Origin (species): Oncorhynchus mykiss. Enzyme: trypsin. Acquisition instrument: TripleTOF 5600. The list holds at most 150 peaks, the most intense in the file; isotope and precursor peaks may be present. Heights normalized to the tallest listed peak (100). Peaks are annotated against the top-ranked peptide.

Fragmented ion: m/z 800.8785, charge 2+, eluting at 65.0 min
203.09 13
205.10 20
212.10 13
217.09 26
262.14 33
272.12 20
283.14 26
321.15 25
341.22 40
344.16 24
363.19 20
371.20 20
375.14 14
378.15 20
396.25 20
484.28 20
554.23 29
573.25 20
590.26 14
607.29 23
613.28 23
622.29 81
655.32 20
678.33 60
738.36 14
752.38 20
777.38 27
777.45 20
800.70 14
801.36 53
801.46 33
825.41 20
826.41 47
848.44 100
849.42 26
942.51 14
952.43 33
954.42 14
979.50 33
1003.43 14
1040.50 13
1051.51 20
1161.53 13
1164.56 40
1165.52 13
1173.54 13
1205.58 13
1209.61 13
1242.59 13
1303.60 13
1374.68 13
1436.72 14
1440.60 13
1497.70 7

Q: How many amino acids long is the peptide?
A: The peptide has 15 residues.

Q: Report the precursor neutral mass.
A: 1599.742 Da, the result of (m/z minus 1.00728) times 2.

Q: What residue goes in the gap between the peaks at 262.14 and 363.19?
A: The two peaks differ by 101.05; this matches threonine (T), residue mass 101.05.

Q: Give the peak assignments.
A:
262.14 y2 +DK
363.19 y3 +T
678.33 y6 +SDL
848.44 y8 +AV
1164.56 y11 +NAM
1374.68 y13 +LP
622.29 b6

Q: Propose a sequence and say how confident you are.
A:
1. [Gln->pyro-Glu]-QDLPNAMAVSDLTDK, 0.98